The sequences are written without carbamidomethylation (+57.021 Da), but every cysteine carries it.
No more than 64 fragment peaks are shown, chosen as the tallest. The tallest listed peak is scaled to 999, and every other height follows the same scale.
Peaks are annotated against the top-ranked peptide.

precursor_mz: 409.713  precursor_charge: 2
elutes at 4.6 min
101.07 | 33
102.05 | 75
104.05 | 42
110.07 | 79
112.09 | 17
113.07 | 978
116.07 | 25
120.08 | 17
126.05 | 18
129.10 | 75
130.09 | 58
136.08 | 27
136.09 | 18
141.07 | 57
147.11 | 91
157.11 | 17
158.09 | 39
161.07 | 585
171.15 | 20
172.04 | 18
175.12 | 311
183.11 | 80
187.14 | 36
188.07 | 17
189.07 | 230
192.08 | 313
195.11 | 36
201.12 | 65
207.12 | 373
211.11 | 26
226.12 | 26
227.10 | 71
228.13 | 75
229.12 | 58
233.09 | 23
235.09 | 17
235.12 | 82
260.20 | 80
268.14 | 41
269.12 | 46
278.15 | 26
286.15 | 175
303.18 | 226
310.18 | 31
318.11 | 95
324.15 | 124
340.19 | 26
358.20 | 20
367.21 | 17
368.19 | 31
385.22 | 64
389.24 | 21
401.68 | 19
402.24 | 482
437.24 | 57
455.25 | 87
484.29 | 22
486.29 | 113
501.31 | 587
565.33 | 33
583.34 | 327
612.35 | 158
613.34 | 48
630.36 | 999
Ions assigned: y1 (175.12) | y2 (303.18) | y3 (402.24) | y4 (501.31) | y5 (630.36) | b2 (189.07) | b3 (318.11) | y1-H2O (157.11) | y1-NH3 (158.09) | y2-NH3 (286.15) | y3-NH3 (385.22) | y4-NH3 (484.29) | y5-H2O (612.35) | a2 (161.07) | int(EV-CO) (201.12) | int(EV-H2O) (211.11) | int(VQ) (228.13) | int(EV) (229.12) | immonium Q (101.07) | immonium E (102.05) | immonium M (104.05) | immonium R-NH3 (112.09)
Putative peptide: GMEVVQR
Estimated probability: 99%
Mods: none
Monoisotopic mass: 817.4116 Da
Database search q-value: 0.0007
Stretches of unproven order: G1-M2

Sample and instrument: Cleaved with trypsin. The instrument was Orbitrap Fusion Lumos.